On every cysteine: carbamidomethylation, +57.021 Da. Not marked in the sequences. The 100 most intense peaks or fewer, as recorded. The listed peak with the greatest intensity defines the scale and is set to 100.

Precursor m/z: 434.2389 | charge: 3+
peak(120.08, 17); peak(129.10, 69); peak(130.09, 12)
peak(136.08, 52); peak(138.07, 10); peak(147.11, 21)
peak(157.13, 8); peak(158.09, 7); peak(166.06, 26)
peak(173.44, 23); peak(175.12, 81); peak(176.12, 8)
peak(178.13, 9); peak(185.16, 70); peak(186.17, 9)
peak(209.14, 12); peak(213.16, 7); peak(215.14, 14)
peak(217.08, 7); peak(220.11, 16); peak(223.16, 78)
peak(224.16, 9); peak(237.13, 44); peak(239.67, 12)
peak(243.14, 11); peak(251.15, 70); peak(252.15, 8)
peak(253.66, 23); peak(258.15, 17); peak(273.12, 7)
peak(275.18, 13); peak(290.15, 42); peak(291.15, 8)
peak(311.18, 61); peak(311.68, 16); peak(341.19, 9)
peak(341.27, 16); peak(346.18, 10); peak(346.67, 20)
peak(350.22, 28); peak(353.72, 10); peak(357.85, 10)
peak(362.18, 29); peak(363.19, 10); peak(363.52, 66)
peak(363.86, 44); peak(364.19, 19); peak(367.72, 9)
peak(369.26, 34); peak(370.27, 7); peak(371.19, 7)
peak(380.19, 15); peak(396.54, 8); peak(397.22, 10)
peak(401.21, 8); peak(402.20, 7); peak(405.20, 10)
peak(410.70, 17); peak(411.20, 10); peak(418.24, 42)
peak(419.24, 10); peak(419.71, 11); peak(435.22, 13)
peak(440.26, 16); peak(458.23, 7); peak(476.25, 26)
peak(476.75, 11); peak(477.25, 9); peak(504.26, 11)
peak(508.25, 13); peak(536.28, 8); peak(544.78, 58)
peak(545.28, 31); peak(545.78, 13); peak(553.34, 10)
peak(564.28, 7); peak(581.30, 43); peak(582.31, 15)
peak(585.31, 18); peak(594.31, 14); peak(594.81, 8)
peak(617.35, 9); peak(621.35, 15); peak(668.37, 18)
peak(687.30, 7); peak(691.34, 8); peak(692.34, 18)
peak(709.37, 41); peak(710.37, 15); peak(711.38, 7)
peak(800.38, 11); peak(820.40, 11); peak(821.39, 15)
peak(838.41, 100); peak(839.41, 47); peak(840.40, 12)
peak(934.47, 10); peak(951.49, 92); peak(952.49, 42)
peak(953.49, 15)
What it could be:
  IVHLEQYKDR (prob. 0.99)
Formula: C58H93N17O17 | Calculated mass: 1299.6935 Da | Precursor mass error: +1.0 ppm | Intensity explained: 71% | Bond coverage: 9 of 9 | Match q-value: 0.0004 | Source protein: ABC transporter, ATP-binding protein (HMPREF0397_0119, D5RA84) | Residues: 124-133 | Protein's organism: Fusobacterium nucleatum | Measured neutral mass: 1299.695 Da | Stretches of unproven order: none
Interpreted peaks: 175.12 y1 +R; 290.15 y2 +D; 418.24 y3 +K; 581.30 y4 +Y; 709.37 y5 +Q; 838.41 y6 +E; 419.71 y6++; 951.49 y7 +L; 476.25 y7++; 544.78 y8++ +H; 363.52 y8+++; 594.31 y9++ +V; 396.54 y9+++; 213.16 b2 +IV; 350.22 b3 +H; 158.09 y1-NH3; 273.12 y2-NH3; 401.21 y3-NH3; 564.28 y4-NH3; 692.34 y5-NH3; 346.18 y5-H2O++; 346.67 y5-NH3++; 820.40 y6-H2O; 821.39 y6-NH3; 410.70 y6-H2O++; 934.47 y7-NH3; 536.28 y8-NH3++; 585.31 y9-H2O++; 185.16 a2; 209.14 int. VH-CO; 215.14 int. LE-CO; 223.16 int. HL-CO; 237.13 int. VH; 243.14 int. LE; 251.15 int. HL; 362.18 int. HLE-H2O; 371.19 int. LEQ; 380.19 int. HLE; 508.25 int. HLEQ; 136.08 immonium Y; 176.12 y1 M+1; 186.17 a2 M+1; 224.16 int. HL-CO M+1; 291.15 y2 M+1; 363.19 int. HLE-H2O M+1; 363.86 y8+++ M+1; 364.19 y8+++ M+2; 411.20 y6-H2O++ M+1; 419.24 y3 M+1; 476.75 y7++ M+1; 477.25 y7++ M+2; 545.28 y8++ M+1; 545.78 y8++ M+2; 582.31 y4 M+1; 594.81 y9++ M+1; 710.37 y5 M+1; 839.41 y6 M+1; 952.49 y7 M+1; 953.49 y7 M+2

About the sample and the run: The specimen is from Fusobacterium nucleatum subsp. nucleatum ATCC 23726. For digestion, trypsin was used. Run on Orbitrap Fusion, fragmented with HCD.